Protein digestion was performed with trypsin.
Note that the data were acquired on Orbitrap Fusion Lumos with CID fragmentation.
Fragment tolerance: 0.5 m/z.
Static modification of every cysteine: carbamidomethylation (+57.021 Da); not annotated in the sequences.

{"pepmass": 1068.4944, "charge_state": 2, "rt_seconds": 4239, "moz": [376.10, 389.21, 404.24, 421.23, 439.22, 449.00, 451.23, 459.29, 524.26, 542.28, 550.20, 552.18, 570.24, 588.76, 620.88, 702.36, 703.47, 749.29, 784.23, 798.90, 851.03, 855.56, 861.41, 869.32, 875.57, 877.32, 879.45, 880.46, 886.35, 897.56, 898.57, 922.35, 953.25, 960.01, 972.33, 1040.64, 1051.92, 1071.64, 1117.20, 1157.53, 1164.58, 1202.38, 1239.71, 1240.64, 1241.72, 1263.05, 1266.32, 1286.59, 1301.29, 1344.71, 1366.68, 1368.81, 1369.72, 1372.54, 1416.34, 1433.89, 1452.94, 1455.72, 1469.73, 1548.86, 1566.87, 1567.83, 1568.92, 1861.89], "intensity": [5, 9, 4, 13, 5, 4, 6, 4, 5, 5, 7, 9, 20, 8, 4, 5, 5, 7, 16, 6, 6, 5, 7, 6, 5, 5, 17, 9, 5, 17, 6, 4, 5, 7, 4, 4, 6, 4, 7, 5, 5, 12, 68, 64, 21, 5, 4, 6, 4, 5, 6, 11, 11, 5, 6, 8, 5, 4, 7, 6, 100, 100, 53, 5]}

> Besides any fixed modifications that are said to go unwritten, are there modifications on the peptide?
No, there is none to report.

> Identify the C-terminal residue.
That is arginine (R).

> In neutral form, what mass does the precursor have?
2134.974 Da, from (m/z − 1.00728) × 2.

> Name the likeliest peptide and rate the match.
MSFGFPTEPYEFNEAITR
Probability: 99%

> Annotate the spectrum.
y3 (389.21) | y10 (1239.71) | y11 (1368.81) | y12 (1469.73) | y13 (1566.87) | y13++ (784.23) | b5 (570.24) | b8 (897.56) | b10 (1157.53) | b11 (1286.59) | b12 (1433.89) | y13-H2O (1548.86) | b5-H2O (552.18) | b8-H2O (879.45) | a5 (542.28) | b8-H2O 13C (880.46) | b8 13C (898.57) | y10 13C (1240.64) | y11 13C (1369.72) | y13 13C (1567.83)

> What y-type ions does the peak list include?
y3, y10, y11, y12 and y13.